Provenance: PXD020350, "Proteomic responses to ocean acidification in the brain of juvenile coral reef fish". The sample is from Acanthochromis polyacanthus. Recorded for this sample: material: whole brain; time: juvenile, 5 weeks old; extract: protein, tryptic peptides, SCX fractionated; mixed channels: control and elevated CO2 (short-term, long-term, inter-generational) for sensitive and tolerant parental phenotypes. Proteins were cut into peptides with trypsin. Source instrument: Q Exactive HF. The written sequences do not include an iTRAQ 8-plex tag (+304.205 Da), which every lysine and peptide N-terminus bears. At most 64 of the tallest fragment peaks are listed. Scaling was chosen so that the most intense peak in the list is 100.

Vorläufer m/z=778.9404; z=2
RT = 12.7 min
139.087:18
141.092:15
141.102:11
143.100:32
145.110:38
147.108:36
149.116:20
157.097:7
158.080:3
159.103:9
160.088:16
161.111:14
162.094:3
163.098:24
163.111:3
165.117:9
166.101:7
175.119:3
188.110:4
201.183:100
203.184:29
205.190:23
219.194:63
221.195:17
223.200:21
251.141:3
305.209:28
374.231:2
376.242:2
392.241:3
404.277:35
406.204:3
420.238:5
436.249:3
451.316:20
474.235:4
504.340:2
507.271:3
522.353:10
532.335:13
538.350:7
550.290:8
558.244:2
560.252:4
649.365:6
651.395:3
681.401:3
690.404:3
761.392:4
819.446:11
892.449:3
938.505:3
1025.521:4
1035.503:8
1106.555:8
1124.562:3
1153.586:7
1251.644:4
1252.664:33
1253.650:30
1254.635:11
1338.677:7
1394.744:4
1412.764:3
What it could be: {"VQSAESEAK": "90%"}
Mods: only the fixed ones
Formula: C52[13C]14H113N17[15N]2O23
Share of listed intensity explained: 18%
Neutral mass: 1555.866 Da
Stretches of unproven order: none
Fragment assignments: 305.21 = tag ion; 404.28 = b1; 451.32 = y1; 504.34 = a2; 522.35 = y2; 532.34 = b2; 651.40 = y3; 690.40 = b4; 819.45 = b5; 938.51 = y6; 1025.52 = y7; 1035.50 = b7; 1106.56 = b8; 1153.59 = y8